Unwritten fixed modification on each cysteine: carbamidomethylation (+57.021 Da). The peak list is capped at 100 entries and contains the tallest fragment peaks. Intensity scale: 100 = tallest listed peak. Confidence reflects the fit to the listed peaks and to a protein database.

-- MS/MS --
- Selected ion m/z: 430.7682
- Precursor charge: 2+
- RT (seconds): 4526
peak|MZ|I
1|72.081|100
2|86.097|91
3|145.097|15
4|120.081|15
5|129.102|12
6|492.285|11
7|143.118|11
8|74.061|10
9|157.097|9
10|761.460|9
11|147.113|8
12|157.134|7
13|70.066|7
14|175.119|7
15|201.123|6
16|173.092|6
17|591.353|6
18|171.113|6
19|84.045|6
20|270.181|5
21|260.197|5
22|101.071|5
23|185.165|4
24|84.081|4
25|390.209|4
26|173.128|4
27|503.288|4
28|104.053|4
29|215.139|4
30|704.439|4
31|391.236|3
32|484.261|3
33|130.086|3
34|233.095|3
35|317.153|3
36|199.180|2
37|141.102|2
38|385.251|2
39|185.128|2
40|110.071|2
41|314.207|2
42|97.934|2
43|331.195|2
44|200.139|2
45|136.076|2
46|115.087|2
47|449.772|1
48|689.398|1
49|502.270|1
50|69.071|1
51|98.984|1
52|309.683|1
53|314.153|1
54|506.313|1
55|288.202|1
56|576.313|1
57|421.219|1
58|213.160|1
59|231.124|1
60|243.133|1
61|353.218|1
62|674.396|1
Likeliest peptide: VGLVTMIK
Reliability: 0.99
Also possible: n/a
Elemental formula: C39H73N9O10S
Intensity explained: 72%
Cleavages seen: 7 of 7
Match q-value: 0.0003
Source protein: Importin N-terminal domain-containing protein (NEMVEDRAFT_v1g248390, A7T0R7)
Residues: 1069-1076
Taxon: Nematostella vectensis
Residues the ladder does not order: none
Assigned peaks:
| m/z | ion |
|---|---|
| 72.081 | immonium V |
| 74.061 | immonium T |
| 84.081 | immonium K-NH3 |
| 86.097 | immonium L/I |
| 104.053 | immonium M |
| 129.102 | a_2 |
| 130.086 | y_1-NH3 |
| 143.118 | internal-GL-CO |
| 147.113 | y_1 |
| 157.097 | b_2 |
| 171.113 | internal-GL |
| 173.128 | internal-VT-CO |
| 185.165 | internal-LV-CO |
| 201.123 | internal-VT |
| 213.160 | internal-LV |
| 233.095 | internal-TM |
| 260.197 | y_2 |
| 270.181 | b_3 |
| 314.207 | internal-LVT |
| 391.236 | y_3 |
| 492.285 | y_4 |
| 591.353 | y_5 |
| 704.439 | y_6 |
| 761.460 | y_7 |

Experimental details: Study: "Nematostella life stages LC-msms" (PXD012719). Species of origin: Nematostella vectensis. Digestion was done with trypsin. For these measurements the instrument was Q Exactive and fragmentation was done by HCD.